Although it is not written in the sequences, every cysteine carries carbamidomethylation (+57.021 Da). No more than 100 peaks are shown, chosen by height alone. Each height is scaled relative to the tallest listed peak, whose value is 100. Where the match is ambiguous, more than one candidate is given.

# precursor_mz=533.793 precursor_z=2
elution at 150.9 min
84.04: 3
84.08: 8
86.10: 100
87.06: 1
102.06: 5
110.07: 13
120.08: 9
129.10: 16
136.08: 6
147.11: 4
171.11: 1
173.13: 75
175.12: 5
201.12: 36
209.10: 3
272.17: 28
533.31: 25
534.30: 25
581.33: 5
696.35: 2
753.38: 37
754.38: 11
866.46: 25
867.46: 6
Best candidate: SLIGDSSFLK
Chance of being right: 99%
Competing matches: none in contention
Molecular formula: C48H79N11O16
Calculated mass: 1065.5706 Da
Intensity explained: 75%
Bond coverage: 5 of 9
Protein match: Transcriptional accessory protein (yhgF, Q88R88)
Peak labels: imm(K-NH3) (84.08), imm(L/I) (86.10), imm(F) (120.08), y1-H2O (129.10), y1 (147.11), int. IG (171.11), a2 (173.13), b2 (201.12), y5 (581.33), y6 (696.35), y7 (753.38), y7 M+1 (754.38), y8 (866.46), y8 M+1 (867.46)

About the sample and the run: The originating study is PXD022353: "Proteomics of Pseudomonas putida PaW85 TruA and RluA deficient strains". The sample was prepared from Pseudomonas putida KT2440. Sample details: strain: PaW85 (KT2440 isogenic); material: whole cells; genotype: truA deletion; medium: M9 glucose + casamino acids; time: mid-log phase. Cleaved with trypsin. MS used: LTQ Orbitrap XL.